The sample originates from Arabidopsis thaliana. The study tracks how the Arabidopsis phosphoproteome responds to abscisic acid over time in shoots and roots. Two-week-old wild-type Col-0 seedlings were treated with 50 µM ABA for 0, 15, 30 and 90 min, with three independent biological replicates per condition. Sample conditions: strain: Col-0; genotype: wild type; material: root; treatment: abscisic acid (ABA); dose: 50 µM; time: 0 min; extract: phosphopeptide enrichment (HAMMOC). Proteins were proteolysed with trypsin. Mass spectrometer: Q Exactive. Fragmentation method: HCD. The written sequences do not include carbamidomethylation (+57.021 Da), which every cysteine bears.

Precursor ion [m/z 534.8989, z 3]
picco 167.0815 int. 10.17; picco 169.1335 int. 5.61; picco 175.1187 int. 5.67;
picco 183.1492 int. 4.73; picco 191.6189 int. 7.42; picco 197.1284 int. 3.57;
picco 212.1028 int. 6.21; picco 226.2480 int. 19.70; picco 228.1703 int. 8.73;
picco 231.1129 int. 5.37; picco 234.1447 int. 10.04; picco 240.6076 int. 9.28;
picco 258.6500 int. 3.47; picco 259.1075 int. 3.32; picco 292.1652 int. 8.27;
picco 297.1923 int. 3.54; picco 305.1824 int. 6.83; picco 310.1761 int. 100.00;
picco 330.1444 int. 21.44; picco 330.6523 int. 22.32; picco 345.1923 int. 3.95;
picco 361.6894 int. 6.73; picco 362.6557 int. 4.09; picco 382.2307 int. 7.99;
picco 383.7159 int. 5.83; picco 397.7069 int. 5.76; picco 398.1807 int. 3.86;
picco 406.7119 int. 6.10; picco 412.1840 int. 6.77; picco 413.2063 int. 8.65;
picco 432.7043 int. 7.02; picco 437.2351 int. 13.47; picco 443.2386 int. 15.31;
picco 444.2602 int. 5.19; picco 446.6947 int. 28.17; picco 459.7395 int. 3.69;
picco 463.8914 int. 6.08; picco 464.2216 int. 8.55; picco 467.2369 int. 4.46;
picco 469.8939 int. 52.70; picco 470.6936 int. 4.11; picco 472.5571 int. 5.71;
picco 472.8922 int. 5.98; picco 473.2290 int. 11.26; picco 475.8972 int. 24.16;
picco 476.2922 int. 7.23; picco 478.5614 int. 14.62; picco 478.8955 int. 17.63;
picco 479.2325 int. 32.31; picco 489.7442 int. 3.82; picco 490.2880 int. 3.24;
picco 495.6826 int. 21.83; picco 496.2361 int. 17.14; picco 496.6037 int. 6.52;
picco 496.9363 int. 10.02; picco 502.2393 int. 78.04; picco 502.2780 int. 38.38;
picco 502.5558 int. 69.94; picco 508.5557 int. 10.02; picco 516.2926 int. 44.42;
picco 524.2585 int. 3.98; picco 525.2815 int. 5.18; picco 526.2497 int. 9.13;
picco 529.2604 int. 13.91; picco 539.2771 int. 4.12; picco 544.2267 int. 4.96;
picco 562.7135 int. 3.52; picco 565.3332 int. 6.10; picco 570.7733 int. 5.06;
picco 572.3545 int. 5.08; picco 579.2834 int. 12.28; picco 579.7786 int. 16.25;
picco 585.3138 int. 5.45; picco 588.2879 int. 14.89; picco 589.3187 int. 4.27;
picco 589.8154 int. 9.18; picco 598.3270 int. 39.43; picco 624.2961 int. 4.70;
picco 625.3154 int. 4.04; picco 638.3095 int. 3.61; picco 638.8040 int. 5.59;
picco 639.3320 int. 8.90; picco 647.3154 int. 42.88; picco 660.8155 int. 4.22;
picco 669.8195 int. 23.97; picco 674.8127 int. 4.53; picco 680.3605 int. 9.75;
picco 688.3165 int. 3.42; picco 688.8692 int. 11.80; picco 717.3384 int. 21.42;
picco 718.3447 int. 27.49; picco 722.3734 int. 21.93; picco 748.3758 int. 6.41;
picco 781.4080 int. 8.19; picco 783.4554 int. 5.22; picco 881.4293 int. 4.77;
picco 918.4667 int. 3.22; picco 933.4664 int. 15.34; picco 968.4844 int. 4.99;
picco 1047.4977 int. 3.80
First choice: S[Phospho]PYQEHTDFLASK
Match confidence: confident
Lower-ranked matches: -
Molecular formula: C68H100N17O26P
Calculated monoisotopic mass: 1601.6763 Da
Mass error: -0.9 ppm
Intensity explained: 23%
Bond coverage: 10 of 12
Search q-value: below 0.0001
Neutral mass: 1601.675 Da
Order not fixed by the main ion series: F9-L10, S12-K13
Identified fragments: 502.2393 (p-H3PO4^3) | 479.2325 (y12^3) | 718.3447 (y12^2) | 669.8195 (y11^2) | 330.1444 (b3-H3PO4) | 579.7786 (y10-NH3^2) | 588.2879 (y10^2) | 579.2834 (y10-H2O^2) | 167.0815 (b2-H3PO4) | 234.1447 (y2) | 680.3605 (y6) | 781.4080 (y7) | 305.1824 (y3) | 565.3332 (y5) | 544.2267 (b9-H3PO4^2) | 660.8155 (y11-H2O^2) | 470.6936 (b8-H3PO4^2) | 362.6557 (b6-H3PO4^2) | 524.2585 (y9^2) | 459.7395 (y8^2) | 918.4667 (y8)